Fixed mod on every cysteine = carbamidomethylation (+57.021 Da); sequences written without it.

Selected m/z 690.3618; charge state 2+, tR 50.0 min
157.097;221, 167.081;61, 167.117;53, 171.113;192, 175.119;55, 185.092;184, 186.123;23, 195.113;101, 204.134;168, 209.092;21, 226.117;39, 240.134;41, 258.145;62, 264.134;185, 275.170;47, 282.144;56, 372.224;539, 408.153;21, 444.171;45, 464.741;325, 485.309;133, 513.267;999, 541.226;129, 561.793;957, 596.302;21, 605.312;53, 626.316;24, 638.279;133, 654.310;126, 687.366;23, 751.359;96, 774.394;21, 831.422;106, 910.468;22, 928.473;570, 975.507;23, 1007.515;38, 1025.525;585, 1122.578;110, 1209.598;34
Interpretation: VASPPPGSSDIPAGK
Conf.: 0.99
Modifications: none; Formula: C60H98N16O21; Calculated monoisotopic mass: 1378.7092 Da; Intensity explained: 92%; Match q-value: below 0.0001
Ions assigned: 204.134 = y2 | 275.170 = y3 | 372.224 = y4 | 485.309 = y5 | 687.366 = y7 | 774.394 = y8 | 831.422 = y9 | 928.473 = y10 | 464.741 = y10++ | 1025.525 = y11 | 513.267 = y11++ | 1122.578 = y12 | 561.793 = y12++ | 605.312 = y13++ | 171.113 = b2 | 258.145 = b3 | 186.123 = y2-H2O | 910.468 = y10-H2O | 1007.515 = y11-H2O | 596.302 = y13-H2O++ | 240.134 = b3-H2O | 157.097 = SP-CO internal | 167.081 = SP-H2O internal | 167.117 = PP-CO internal | 185.092 = SP internal | 195.113 = PP internal | 226.117 = PAG internal | 264.134 = SPP-H2O internal | 282.144 = SPP internal | 444.171 = PGSSD internal | 541.226 = PPGSSD internal

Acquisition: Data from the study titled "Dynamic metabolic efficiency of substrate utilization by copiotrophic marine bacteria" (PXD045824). The study's record names Alteromonas macleodii and Ruegeria pomeroyi DSS-3. Sample conditions: strain: DSS-3; material: cells; medium: acetate. Digestion of the proteins employed trypsin. Instrument | Orbitrap Fusion.